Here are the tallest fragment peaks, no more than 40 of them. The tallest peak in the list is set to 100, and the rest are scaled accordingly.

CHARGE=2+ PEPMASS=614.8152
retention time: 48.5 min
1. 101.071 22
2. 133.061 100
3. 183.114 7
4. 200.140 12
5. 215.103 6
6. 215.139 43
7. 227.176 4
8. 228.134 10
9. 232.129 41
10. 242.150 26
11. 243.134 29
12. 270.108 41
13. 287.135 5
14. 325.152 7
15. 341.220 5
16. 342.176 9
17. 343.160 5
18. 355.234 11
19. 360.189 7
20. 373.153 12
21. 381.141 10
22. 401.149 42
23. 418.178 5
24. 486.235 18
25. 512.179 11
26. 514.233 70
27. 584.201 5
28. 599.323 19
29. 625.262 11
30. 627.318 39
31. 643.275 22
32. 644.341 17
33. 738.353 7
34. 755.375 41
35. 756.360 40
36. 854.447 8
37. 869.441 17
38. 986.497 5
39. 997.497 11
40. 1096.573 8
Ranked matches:
1. IEPGDMLLQVN, 99%
Chemical formula: C53H89N13O18S | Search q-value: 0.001 | Observed mass: 1227.616 Da | Specificity: one end was not made by the enzyme | Stretches of unproven order: I1-E2, P3-M6
Annotation: 133.061 is y_1, 514.233 is internal PGDML, 215.139 is a_2, 401.149 is internal PGDM, 270.108 is internal PGD, 232.129 is y_2, 756.360 is b_7, 627.318 is internal PGDMLL, 243.134 is b_2, 242.150 is internal LQ, 101.071 is imm. Q, 643.275 is b_6, 869.441 is b_8, 200.140 is internal QV-CO, 625.262 is b_6-H2O, 355.234 is internal LLQ, 997.497 is b_9, 228.134 is internal QV, 342.176 is y_3-H2O, 1096.573 is b_10, 360.189 is y_3, 738.353 is b_7-H2O, 215.103 is y_2-NH3, 343.160 is y_3-NH3, 986.497 is y_9, 341.220 is internal LQV, 227.176 is internal LL

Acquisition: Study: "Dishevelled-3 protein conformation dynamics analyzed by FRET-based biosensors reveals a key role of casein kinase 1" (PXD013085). The specimen is from Homo sapiens. The study examines how casein kinase 1 epsilon (CK1ε) controls the conformation of Dishevelled-3 (DVL3) in the Wnt pathway. For mass spectrometry, FLAG-DVL3 was overexpressed in HEK293 cells with or without the studied kinase, immunoprecipitated and gel-separated, and the DVL3 band was analysed for protein identification and phosphosites. Proteins were digested with trypsin. Fragmentation | HCD.